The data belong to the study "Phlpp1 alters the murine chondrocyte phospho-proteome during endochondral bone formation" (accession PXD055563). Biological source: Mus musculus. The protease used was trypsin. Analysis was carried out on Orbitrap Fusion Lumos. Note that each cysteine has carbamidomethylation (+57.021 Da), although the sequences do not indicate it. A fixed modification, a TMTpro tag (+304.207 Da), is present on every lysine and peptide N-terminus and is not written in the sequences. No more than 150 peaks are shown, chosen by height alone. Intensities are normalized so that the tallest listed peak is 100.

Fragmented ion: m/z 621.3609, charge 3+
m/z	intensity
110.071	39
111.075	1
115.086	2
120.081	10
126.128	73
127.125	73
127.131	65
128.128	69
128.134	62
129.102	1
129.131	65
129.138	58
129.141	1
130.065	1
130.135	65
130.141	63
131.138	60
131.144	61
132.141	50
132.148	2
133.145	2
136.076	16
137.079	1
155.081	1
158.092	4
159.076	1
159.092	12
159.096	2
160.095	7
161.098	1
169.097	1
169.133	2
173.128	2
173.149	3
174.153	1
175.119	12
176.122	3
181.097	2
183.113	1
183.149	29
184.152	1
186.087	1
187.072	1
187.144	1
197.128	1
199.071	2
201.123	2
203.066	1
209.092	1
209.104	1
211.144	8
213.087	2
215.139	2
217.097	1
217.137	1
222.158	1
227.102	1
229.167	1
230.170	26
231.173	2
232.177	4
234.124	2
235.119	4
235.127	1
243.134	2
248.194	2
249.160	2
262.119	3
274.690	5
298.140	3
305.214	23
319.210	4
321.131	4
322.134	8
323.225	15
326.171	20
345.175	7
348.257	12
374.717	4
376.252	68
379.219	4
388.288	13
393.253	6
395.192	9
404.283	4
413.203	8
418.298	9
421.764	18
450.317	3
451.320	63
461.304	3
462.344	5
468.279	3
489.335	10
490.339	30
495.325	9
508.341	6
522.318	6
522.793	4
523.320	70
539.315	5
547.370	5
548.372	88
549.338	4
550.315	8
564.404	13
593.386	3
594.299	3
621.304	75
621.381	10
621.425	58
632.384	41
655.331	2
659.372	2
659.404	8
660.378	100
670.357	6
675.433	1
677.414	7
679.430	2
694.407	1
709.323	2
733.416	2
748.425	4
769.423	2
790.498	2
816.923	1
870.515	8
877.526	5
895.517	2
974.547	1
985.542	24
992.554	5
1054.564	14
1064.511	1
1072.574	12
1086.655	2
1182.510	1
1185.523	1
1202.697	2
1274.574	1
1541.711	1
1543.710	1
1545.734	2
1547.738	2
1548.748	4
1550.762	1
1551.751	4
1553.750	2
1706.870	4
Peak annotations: b3 (660.378); y2 (548.372); reporter ion (127.125); reporter ion (126.128); b2 (523.320); reporter ion (128.128); b1 (376.252); reporter ion (127.131); reporter ion (130.135); reporter ion (129.131); reporter ion (130.141); y1 (451.320); reporter ion (128.134); reporter ion (131.144); reporter ion (131.138); reporter ion (129.138); reporter ion (132.141); a3 (632.384); Imm-H (110.071); int PI-CO (183.149); b6 (985.542); whole tag (305.214); int PID (326.171); b7-H2O (1054.564); b7 (1072.574); a1 (348.257); Imm-F (120.081); a2 (495.325); int PIDS (413.203); b5 (870.515); y3-H2O (659.404); int PI (211.144); y3 (677.414); y5 (877.526); y6 (992.554); y2²⁺ (274.690); b4²⁺ (379.219); int HP (235.119); int SL-CO (173.128); int LE (243.134); reporter ion (132.148); y4 (790.498); int PIDSLE (655.331); y8 (1202.697); int SL (201.123); reporter ion (133.145); int LE-CO (215.139); Imm-H M+1 (111.075); int PI-CO M+1 (184.152); int DS (203.066); reporter ion (129.141); int SL-H2O (183.113); int EP-H2O (209.092); int EP (227.102); y6-H2O (974.547)
Likeliest peptide: AFHPIDSLEPK [secure, 99%]
Modified residues: only the fixed ones; Elemental formula: C74[13C]14H138N16[15N]4O23; Calculated monoisotopic mass: 1861.0595 Da; Protein match: AP-3 complex subunit beta-1 (Ap3b1, Q9Z1T1); Protein positions: 943-953; Observed mass: 1861.061 Da; Peptide ends: one end was not made by the enzyme; Residues whose order the peaks leave open: none